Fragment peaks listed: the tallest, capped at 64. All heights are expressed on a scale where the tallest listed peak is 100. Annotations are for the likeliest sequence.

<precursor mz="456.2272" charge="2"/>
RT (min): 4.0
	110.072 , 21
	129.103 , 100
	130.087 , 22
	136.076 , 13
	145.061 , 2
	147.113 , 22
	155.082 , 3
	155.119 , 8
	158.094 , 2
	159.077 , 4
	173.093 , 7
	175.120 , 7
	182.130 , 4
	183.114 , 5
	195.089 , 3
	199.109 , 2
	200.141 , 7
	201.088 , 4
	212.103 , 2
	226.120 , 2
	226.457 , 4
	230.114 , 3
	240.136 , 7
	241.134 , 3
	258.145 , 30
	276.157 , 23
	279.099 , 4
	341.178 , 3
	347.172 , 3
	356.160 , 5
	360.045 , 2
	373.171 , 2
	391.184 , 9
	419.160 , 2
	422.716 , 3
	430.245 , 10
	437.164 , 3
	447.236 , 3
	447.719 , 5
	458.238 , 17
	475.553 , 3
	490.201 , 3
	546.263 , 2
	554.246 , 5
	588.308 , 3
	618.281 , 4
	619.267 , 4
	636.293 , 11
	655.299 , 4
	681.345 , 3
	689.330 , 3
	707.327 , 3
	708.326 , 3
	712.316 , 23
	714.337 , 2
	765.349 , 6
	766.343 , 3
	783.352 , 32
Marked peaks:
y(1) +K 147.113
y(2) +E 276.157
y(3) +D 391.184
y(4) +Y 554.246
y(5) +T 655.299
y(6) +G 712.316
y(7) +A 783.352
b(2) +KA 200.141
b(6) 636.293
b(7) +E 765.349
y(1)-H2O 129.103
y(1)-NH3 130.087
y(2)-H2O 258.145
y(3)-H2O 373.171
b(2)-H2O 182.130
b(2)-NH3 183.114
b(3)-NH3 240.136
b(4)-NH3 341.178
b(6)-H2O 618.281
b(6)-NH3 619.267
precursor-NH3²⁺ 447.719
internal-GT 159.077
internal-AGT-H2O 212.103
internal-AGT 230.114
internal-YD 279.099
Y immonium 136.076
Best hit: KAGTYDEK - secure
Chemical formula: C39H62N10O15
Share of listed intensity explained: 71%
Cleavages seen: 7 of 7
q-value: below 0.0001
Measured neutral mass: 910.440 Da

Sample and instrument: The digesting enzyme was trypsin. Peptide fragmentation: HCD.